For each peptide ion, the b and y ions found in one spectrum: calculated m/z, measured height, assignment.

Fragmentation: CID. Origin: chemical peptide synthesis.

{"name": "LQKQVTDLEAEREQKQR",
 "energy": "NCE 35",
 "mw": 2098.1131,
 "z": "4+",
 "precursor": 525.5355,
 "peak_mz": [242.150,280.169,282.163,303.178,348.856,349.713,391.871,407.227,422.741,429.565,431.272,463.769,467.908,487.262,498.303,501.590,514.270,534.613,559.331,577.299,597.372,599.655,643.844,662.684,698.420,701.358,751.882,770.902,801.416,813.446,865.445],
 "y": [273,45,136,45,45,91,91,273,318,864,45,182,227,227,91,182,182,91,91,91,136,45,864,545,91,1000,455,91,182,182,409],
 "ann": ["b2","y4(2+)","y6(3+)","y2","y8(3+)","b6(2+)","y9(3+)","b7(2+)","y6(2+)","y10(3+)","y3","b8(2+)","y11(3+)","y7(2+)","b4","y12(3+)","b13(3+)","y13(3+)","y4","y14(3+)","b5","b15(3+)","y10(2+)","y16(3+)","b6","y11(2+)","y12(2+)","b13(2+)","y13(2+)","b7","y14(2+)"]}

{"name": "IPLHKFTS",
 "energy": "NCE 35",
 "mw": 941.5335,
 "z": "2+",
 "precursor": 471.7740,
 "peak_mz": [207.098,211.144,310.164,324.228,366.706,415.232,419.253,461.287,482.261,589.382,619.320,732.404,736.450,829.457],
 "y": [20,70,20,30,80,1000,190,20,40,20,130,120,20,70],
 "ann": ["y2","b2","y5(2+)","b3","y6(2+)","y7(2+)","b7(2+)","b4","y4","b5","y5","y6","b6","y7"]}

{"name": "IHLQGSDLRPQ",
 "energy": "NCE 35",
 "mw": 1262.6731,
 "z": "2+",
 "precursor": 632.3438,
 "peak_mz": [244.129,251.150,364.234,386.701,400.230,450.730,492.293,507.272,510.783,513.314,549.314,559.309,575.802,715.373,751.373,772.395,864.457,900.453,1013.537,1020.559,1117.611],
 "y": [110,440,360,10,90,10,160,40,40,580,90,280,560,80,430,460,90,430,1000,220,150],
 "ann": ["y2","b2","b3","y7(2+)","y3","y8(2+)","b4","y9(2+)","b9(2+)","y4","b5","b10(2+)","y10(2+)","y6","b7","y7","b8","y8","y9","b9","b10"]}

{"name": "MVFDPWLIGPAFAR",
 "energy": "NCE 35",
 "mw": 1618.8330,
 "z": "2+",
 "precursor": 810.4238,
 "peak_mz": [378.185,393.224,493.212,561.314,564.322,590.264,618.336,621.835,695.369,731.420,744.904,776.344,844.504,889.428,1002.512,1030.583,1059.533,1127.636,1227.623,1242.663,1374.692,1389.731,1445.729],
 "y": [10,20,120,220,90,10,1000,40,90,340,10,50,100,230,710,40,160,430,20,80,40,60,20],
 "ann": ["b3","y3","b4","y5","y10(2+)","b5","y6","y11(2+)","y12(2+)","y7","y13(2+)","b6","y8","b7","b8","y9","b9","y10","b11","y11","b12","y12","b13"]}

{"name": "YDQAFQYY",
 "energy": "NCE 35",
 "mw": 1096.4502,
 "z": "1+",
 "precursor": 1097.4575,
 "peak_mz": [407.156,473.203,478.193,620.271,625.262,691.309,753.320,819.367,916.384],
 "y": [50,60,50,80,190,40,500,50,1000],
 "ann": ["b3","y3","b4","y4","b5","y5","b6","y6","b7"]}

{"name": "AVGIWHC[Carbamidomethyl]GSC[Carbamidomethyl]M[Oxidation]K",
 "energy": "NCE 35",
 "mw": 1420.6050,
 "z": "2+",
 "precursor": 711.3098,
 "peak_mz": [228.134,341.218,448.165,454.179,527.298,541.211,597.746,598.232,626.257,664.357,675.791,758.263,824.387,895.322,968.441,1081.401,1128.471,1251.507,1275.507],
 "y": [95,95,95,95,190,428,95,286,1000,333,143,476,190,762,95,714,48,95,95],
 "ann": ["b3","b4","y7(2+)","y3","b5","y4","y9(2+)","y5","y10(2+)","b6","y11(2+)","y6","b7","y7","b9","y8","b10","y10","b11"]}

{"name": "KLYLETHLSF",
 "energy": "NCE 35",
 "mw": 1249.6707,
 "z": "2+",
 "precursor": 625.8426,
 "peak_mz": [242.186,253.118,366.202,367.179,405.250,443.245,499.787,503.261,505.253,518.334,543.303,561.795,604.309,647.376,733.352,748.424,846.436,885.483,998.567,1009.499,1122.583],
 "y": [50,90,40,30,30,460,360,80,10,100,1000,50,240,120,100,60,110,320,230,150,130],
 "ann": ["b2","y2","y3","y6(2+)","b3","b7(2+)","b8(2+)","y4","y8(2+)","b4","b9(2+)","y9(2+)","y5","b5","y6","b6","y7","b7","b8","y8","y9"]}

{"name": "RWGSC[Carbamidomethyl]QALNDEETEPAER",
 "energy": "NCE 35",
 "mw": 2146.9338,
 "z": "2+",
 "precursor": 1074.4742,
 "peak_mz": [343.188,472.251,487.241,601.294,647.272,659.286,702.342,775.330,831.384,846.368,959.452,960.427,996.424,1188.521,1189.497,1302.581,1317.564,1373.618,1446.607,1547.654,1661.707,1676.697,1805.761,1844.787,1973.829,1991.840],
 "y": [10,450,10,20,30,20,180,30,190,30,70,1000,40,970,590,30,150,50,170,50,10,460,30,20,120,60],
 "ann": ["b2","y4","b4","y5","b5","b11(2+)","y6","b6","y7","b7","b8","y8","y17(2+)","b10","y10","y11","b11","y12","b12","b13","y14","b14","y16","b16","b17","y17"]}

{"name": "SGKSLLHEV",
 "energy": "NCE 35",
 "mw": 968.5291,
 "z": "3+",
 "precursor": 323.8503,
 "peak_mz": [118.086,145.061,180.598,237.140,247.129,249.140,273.156,293.682,305.682,360.188,362.211,384.188,413.245,426.732,441.756,473.272,497.272,586.356],
 "y": [80,60,40,160,80,200,40,80,880,60,240,380,220,940,1000,180,840,40],
 "ann": ["y1","b2","b4(2+)","b5(2+)","y2","y4(2+)","b3","b6(2+)","y5(2+)","b4","b7(2+)","y3","y7(2+)","b8(2+)","y8(2+)","b5","y4","b6"]}